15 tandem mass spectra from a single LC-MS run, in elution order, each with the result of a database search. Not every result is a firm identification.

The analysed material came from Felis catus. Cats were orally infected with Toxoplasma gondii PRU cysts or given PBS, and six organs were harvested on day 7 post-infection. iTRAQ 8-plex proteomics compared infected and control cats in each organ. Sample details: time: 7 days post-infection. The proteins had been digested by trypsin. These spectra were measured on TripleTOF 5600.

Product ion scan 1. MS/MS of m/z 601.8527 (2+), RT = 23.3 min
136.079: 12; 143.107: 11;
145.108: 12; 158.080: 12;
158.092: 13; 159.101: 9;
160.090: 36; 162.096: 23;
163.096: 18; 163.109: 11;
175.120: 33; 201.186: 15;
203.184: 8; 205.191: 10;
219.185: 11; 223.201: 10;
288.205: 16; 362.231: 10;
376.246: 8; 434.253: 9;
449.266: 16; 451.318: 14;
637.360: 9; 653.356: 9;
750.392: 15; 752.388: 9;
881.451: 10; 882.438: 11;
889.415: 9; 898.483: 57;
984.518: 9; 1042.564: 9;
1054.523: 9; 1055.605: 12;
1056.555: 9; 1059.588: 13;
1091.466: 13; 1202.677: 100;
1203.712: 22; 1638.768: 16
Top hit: (itraq8)-AGYRIYR (confidence 25%); or (itraq8)-EDGIVPLR (confidence 10%); or another sequence or form (confidence 65%)
Precursor neutral mass: 1201.691 Da
Assigned peaks (first sequence):
y1	175.120
b1	376.246
y1-NH3	158.092
immonium Y	136.079

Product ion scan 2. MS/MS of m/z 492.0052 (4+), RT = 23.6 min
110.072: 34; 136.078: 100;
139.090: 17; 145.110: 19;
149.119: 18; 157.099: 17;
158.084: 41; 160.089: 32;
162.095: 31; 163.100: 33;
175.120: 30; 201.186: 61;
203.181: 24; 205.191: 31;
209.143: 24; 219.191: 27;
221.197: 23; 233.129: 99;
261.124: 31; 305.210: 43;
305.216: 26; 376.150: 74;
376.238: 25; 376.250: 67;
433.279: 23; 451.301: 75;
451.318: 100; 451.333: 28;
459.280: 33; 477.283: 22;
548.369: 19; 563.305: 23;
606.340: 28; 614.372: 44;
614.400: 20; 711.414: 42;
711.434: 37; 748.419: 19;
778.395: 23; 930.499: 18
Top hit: (itraq8)-ATEDGTPYDPYK(itraq8) (confidence 99%)
Formula: C74[13C]14H133N19[15N]2O29
Protein's organism: Felis catus
Precursor neutral mass: 1963.992 Da
Assigned peaks:
y1	451.318
y3	711.434
b1	376.250
b3	606.340
b5	778.395
PYD internal	376.150
immonium Y	136.078
tag ion	305.210

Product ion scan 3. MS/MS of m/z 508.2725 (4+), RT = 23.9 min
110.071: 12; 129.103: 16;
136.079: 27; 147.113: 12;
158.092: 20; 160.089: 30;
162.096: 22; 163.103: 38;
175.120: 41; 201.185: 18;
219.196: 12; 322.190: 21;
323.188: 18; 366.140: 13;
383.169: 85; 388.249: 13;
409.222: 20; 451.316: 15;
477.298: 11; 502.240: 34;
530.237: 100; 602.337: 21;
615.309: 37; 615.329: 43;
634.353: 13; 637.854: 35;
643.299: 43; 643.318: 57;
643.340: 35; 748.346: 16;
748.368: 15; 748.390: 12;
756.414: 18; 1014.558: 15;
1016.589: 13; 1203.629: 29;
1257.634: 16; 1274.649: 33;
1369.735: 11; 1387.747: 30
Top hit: (itraq8)-GSWLLGNINQTGYFR (confidence 50%); or another sequence or form (confidence 50%)
Precursor neutral mass: 2029.061 Da
Assigned peaks:
y1	175.120
y2	322.190
y5	643.318
b10	1387.747
y1-NH3	158.092
b7-H2O	1014.558
b10-H2O	1369.735
immonium Y	136.079

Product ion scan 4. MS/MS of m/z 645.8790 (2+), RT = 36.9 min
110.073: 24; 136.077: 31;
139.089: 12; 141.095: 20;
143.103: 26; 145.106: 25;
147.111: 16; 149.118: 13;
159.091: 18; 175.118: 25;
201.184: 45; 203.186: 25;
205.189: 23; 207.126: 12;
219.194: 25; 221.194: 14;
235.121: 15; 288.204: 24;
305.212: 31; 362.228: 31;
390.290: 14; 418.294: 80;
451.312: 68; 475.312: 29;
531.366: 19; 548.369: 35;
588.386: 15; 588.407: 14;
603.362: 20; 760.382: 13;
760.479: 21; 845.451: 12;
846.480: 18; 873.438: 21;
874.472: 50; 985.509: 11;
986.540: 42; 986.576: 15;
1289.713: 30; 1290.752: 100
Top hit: no reliable match
Precursor neutral mass: 1289.743 Da

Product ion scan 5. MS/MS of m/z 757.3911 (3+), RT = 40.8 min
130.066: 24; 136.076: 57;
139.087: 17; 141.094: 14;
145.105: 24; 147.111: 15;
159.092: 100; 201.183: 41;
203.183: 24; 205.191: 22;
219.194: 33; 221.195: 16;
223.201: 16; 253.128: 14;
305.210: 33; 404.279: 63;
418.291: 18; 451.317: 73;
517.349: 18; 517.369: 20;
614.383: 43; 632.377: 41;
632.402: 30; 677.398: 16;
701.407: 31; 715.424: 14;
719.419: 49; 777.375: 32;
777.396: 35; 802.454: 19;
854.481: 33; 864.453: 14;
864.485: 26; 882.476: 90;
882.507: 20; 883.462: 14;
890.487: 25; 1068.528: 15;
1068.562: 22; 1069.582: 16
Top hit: (itraq8)-LEDDILVMDDQNNK(itraq8) (confidence 90%)
Formula: C82[13C]14H160N24[15N]2O34S
Protein's organism: Felis catus
Precursor neutral mass: 2269.151 Da
Assigned peaks:
y1	451.317
b1	418.291
b4	777.396
b5	890.487

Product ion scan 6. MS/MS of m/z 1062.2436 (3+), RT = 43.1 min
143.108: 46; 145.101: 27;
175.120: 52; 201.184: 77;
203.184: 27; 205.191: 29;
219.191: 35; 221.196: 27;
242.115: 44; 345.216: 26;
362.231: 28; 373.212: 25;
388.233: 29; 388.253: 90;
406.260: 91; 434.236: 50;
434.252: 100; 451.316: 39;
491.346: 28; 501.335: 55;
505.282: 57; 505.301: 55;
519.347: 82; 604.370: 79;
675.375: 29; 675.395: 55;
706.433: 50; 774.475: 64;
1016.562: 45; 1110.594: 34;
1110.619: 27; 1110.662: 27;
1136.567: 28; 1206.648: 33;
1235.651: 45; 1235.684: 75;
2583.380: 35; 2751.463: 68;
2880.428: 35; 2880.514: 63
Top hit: (itraq8)-EAVAVPNRPPDAVLTDVTSLNQAALYR (confidence 90%)
Formula: C133[13C]7H230N39[15N]O44
Protein's organism: Felis catus
Precursor neutral mass: 3183.709 Da
Assigned peaks:
y1	175.120
y11	1235.684
y26	2751.463
b1	434.252
b2	505.301
b3	604.370
b4	675.395
b5	774.475
y3-NH3	434.236
y4-NH3	505.282
b17-NH3^2	1016.562
b19-NH3^2	1110.594
a1	406.260

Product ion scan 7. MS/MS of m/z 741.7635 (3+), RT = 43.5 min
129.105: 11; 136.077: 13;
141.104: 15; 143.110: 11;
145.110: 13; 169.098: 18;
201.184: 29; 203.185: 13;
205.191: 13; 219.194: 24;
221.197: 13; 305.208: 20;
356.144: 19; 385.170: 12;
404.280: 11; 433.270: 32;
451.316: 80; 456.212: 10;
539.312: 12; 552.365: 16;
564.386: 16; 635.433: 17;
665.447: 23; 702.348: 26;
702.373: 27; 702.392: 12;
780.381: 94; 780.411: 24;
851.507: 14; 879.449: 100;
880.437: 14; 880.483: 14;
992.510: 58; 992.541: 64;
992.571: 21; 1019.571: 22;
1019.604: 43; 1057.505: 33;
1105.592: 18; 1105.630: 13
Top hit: (itraq8)-QMTDVLLVPATDALK(itraq8) (confidence 99%)
Formula: C85[13C]14H171N23[15N]2O29S
Protein's organism: Felis catus
Precursor neutral mass: 2222.269 Da
Assigned peaks:
y1	451.316
y3	635.433
y5	851.507
y7	1019.604
b1	433.270
b4	780.381
b5	879.449
b6	992.541
b7	1105.630
PA internal	169.098
PATD internal	385.170
tag ion	305.208

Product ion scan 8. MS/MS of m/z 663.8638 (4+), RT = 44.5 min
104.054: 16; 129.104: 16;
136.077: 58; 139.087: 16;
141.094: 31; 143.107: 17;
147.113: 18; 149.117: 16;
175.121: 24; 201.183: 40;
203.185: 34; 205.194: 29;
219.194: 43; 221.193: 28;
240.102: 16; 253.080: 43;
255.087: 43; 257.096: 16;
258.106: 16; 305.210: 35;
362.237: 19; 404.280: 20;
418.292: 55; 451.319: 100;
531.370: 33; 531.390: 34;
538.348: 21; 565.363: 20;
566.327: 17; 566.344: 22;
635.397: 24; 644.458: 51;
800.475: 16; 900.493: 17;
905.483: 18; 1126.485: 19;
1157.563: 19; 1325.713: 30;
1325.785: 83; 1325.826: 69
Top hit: unidentified
Precursor neutral mass: 2651.426 Da

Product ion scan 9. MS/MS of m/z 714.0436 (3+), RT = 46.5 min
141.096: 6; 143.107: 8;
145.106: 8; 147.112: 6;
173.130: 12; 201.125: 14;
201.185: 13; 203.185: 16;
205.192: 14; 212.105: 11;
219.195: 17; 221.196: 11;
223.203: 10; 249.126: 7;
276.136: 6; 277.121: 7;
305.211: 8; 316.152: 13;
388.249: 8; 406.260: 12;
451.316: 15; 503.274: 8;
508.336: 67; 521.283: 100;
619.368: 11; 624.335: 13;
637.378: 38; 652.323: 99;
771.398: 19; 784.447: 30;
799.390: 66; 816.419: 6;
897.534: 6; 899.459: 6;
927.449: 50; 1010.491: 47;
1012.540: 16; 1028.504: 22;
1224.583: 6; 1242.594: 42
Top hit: unidentified
Precursor neutral mass: 2139.109 Da

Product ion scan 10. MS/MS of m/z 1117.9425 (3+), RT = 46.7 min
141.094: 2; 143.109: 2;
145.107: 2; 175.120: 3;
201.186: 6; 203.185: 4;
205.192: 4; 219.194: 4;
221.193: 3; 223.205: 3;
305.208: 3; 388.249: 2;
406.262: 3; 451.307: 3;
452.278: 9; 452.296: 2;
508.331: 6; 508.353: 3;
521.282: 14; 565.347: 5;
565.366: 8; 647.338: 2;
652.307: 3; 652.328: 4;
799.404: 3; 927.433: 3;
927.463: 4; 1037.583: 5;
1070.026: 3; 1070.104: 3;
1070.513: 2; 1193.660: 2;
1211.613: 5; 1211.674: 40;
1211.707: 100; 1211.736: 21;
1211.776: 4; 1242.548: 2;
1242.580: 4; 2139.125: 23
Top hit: not identified
Precursor neutral mass: 3350.806 Da

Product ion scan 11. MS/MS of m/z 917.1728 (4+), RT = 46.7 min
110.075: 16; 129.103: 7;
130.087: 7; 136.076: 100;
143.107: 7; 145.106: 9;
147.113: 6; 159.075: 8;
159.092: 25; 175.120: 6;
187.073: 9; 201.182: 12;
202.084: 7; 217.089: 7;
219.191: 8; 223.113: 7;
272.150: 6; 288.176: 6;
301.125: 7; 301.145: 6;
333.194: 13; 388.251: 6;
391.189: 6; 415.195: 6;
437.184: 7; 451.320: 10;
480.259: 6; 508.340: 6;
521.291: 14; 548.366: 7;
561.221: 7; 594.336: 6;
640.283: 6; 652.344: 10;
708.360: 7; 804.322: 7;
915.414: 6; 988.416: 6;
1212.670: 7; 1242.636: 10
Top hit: none found
Precursor neutral mass: 3664.662 Da

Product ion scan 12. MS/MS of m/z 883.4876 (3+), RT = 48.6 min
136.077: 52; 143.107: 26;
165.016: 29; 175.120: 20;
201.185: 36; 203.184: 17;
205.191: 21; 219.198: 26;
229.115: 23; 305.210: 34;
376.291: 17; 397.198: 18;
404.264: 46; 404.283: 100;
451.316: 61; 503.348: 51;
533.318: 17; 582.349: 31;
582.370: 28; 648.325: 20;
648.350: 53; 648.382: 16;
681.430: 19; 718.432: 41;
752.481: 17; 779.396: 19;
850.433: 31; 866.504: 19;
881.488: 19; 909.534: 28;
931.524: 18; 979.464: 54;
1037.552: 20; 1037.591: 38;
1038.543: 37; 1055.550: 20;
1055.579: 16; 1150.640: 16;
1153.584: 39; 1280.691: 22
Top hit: (itraq8)-VVSQYSSLLSPMSVNAVMK(itraq8) (confidence 99%)
Formula: C103[13C]14H198N28[15N]2O34S2
Protein's organism: Felis catus
Precursor neutral mass: 2647.441 Da
Assigned peaks:
y1	451.316
y2	582.349
y3	681.430
y5	866.504
y9	1280.691
b1	404.283
b2	503.348
b4	718.432
b5	881.488
b7	1055.579
b7-H2O	1037.552
b7-NH3	1038.543
b8-H2O	1150.640
a1	376.291
immonium Y	136.077
tag ion	305.210

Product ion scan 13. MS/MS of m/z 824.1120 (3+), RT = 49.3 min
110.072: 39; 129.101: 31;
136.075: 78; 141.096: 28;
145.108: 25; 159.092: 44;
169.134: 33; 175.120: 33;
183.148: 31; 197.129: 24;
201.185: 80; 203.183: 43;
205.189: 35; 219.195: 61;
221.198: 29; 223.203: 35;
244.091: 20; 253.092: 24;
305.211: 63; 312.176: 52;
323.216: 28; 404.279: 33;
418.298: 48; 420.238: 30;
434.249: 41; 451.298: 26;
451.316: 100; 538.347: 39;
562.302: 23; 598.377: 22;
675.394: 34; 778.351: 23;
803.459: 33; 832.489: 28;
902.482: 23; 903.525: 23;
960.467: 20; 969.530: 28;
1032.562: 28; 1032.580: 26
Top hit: (itraq8)-VVSLEAELQDISSQESK(itraq8) (confidence 75%); or another sequence or form (confidence 25%)
Precursor neutral mass: 2469.314 Da
Assigned peaks:
y1	451.316
y2	538.347
b1	404.279
b7	1032.580
tag ion	305.211

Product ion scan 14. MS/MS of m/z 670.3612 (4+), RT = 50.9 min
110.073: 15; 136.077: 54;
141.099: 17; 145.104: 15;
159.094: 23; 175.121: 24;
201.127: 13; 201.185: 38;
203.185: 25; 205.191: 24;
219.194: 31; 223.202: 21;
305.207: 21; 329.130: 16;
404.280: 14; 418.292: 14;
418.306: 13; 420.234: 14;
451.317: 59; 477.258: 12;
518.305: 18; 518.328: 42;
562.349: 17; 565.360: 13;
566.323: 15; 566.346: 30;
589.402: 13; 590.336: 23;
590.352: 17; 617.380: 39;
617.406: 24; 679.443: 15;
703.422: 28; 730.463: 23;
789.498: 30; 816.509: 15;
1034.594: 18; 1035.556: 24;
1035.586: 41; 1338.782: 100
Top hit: (itraq8)-VNVLYSTPAC(cam)YLWELNK(itraq8) (confidence 90%)
Formula: C110[13C]14H192N28[15N]2O33S
Protein's organism: Felis catus
Precursor neutral mass: 2677.416 Da
Assigned peaks:
y1	451.317
y2	565.360
b1	404.280
b2	518.328
b3	617.380
b4	730.463
a3	589.402
immonium Y	136.077
immonium W	159.094

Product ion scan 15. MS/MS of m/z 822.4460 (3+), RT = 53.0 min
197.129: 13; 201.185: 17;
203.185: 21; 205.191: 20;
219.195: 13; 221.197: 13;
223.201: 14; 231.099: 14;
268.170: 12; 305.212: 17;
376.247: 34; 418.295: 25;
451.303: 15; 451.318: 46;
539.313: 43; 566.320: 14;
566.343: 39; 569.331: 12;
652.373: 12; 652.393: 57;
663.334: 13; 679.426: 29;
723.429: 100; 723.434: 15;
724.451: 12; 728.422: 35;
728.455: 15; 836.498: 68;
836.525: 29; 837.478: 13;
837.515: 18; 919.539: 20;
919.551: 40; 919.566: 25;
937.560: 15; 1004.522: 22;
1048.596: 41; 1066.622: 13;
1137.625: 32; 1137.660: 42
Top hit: (itraq8)-DQDILDLVGVLHDPETLLR (confidence 60%); or (itraq8)-RSYSPDGK(itraq8)ESPSDK(itraq8) (confidence 15%); or another sequence or form (confidence 25%)
Precursor neutral mass: 2464.316 Da
Assigned peaks (first sequence):
y6	728.422
b3	663.334
b6	1004.522
b18-NH3^2	1137.625
tag ion	305.212